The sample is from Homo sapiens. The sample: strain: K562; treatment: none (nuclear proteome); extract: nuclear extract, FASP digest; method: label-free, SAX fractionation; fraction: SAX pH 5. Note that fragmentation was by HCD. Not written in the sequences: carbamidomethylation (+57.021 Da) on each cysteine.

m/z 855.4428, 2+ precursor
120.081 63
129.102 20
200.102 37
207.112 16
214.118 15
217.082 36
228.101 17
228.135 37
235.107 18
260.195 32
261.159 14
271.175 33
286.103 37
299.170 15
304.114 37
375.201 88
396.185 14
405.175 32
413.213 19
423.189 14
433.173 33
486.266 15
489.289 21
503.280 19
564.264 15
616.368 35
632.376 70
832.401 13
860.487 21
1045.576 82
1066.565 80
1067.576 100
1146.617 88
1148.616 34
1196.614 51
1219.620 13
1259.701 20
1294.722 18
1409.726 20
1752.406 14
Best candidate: TDSFLTGQMLLQDLK, secure
PTMs: none
Chemical formula: C75H124N18O25S
Theoretical neutral mass: 1708.8706 Da
Mass error: +0.3 ppm
Share of listed intensity explained: 41%
Bonds covered: 9 of 14
Order taken from the database: T1-D2, G7-Q8, M9-L10, Q12-D13, L14-K15
Peak assignments:
  120.08 imm. F
  129.10 y1-18
  217.08 b2
  260.20 y2
  286.10 b3-18
  304.11 b3
  433.17 b4-18
  486.27 y8-17^2
  503.28 y4
  564.26 b5
  616.37 y5
  860.49 y7
  1045.58 y9
  1146.62 y10
  1259.70 y11